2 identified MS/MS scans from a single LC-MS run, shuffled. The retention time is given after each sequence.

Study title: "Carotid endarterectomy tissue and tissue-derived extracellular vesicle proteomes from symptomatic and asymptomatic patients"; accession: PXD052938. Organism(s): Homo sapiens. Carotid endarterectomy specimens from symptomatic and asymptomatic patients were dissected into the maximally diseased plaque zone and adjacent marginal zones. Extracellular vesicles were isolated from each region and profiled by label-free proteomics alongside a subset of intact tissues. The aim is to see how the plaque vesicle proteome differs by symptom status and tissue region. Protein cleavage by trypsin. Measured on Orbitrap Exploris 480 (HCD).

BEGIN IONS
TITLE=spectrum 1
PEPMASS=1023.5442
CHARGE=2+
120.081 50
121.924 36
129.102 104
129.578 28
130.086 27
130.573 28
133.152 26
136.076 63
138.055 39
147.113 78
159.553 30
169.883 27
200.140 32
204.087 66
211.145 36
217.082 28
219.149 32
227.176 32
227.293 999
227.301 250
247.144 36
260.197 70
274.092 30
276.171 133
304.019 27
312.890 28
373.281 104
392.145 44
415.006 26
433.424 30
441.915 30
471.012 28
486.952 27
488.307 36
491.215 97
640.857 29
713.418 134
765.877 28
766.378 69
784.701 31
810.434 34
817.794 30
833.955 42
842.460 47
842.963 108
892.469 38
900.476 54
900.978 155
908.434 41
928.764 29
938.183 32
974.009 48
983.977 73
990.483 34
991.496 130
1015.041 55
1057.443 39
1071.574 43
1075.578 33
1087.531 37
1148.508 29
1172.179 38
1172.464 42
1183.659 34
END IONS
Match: VFDEFKPLVEEPQN[+0.9840]LIK (prob. 0.95)
Ion assignments: [(120.081, "imm. F"), (129.102, "y1-H2O"), (130.086, "y1-NH3"), (147.113, "y1"), (219.149, "a2"), (247.144, "b2"), (260.197, "y2"), (373.281, "y3"), (392.145, "int. FDE"), (488.307, "y4"), (491.215, "b4"), (640.857, "y11 2+"), (713.418, "y6"), (766.378, "b6"), (833.955, "y14-H2O 2+"), (842.460, "y7"), (842.963, "y14 2+"), (900.476, "y15 2+"), (974.009, "y16 2+"), (1075.578, "b9"), (1183.659, "y10")]
tR = 66.9 min

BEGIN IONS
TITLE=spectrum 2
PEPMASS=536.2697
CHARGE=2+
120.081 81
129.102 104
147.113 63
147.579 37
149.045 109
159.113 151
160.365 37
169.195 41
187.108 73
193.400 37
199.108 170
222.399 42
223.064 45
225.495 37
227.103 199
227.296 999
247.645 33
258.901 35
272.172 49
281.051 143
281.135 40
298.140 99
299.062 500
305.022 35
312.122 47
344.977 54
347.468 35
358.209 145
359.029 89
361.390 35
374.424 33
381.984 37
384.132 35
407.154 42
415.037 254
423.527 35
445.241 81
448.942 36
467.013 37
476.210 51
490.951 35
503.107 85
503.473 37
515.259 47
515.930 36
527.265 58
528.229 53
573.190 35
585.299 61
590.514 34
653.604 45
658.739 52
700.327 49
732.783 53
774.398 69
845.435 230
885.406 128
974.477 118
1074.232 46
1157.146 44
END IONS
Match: PEATEVSPNK (prob. 0.99)
Ion assignments: [(129.102, "y1-H2O"), (147.113, "y1"), (199.108, "a2"), (227.103, "b2"), (298.140, "b3"), (358.209, "y3"), (445.241, "y4"), (527.265, "parent-H2O 2+"), (528.229, "b5"), (774.398, "y7"), (845.435, "y8"), (974.477, "y9")]
tR = 7.7 min